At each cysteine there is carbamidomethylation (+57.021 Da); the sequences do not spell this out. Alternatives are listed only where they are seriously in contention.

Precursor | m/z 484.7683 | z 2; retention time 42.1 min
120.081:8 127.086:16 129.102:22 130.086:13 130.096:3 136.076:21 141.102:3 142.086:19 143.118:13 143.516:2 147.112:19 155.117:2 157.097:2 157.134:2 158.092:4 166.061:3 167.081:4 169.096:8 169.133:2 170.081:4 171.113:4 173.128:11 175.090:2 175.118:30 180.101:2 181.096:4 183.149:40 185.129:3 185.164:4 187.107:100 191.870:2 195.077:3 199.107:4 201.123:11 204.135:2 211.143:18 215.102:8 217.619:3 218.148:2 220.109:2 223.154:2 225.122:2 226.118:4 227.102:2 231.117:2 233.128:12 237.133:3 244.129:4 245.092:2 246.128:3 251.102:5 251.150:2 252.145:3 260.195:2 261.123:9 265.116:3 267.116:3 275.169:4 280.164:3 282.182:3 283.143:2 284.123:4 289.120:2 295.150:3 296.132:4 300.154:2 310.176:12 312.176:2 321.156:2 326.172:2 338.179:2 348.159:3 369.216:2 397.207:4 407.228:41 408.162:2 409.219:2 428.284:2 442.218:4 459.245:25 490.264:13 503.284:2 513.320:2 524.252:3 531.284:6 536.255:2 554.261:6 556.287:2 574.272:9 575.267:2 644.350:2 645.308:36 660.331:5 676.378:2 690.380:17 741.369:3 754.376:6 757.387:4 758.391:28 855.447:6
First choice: LPLADFHR (very high, 99%)
Error: -2.0 ppm
Matched intensity: 29%
Bond coverage: 7 of 7
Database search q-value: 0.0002
Protein: Peptidase B (pepB, B4EZU1)
Protein positions: 346-353
Neutral mass: 967.522 Da
Order not fixed by the main ion series: none
Annotation:
183.15 → a2
645.31 → y5
175.12 → y1
758.39 → y6
459.25 → y3
211.14 → b2
574.27 → y4
120.08 → Imm-F
855.45 → y7
158.09 → y1-17
397.21 → int(PLAD)
442.22 → y3-17
295.15 → y2-17
741.37 → y6-17
282.18 → int(PLA)
300.15 → int(LAD)
312.18 → y2

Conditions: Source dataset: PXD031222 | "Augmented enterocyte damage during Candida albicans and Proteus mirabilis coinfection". Species listed for the study: Candida albicans and Proteus mirabilis HI4320. Recorded for this sample: strain: HI4320; medium: KBM cell culture medium; treatment: none (unconditioned medium); time: 5 h. Cleaved with trypsin. MS/MS acquired on Q Exactive HF.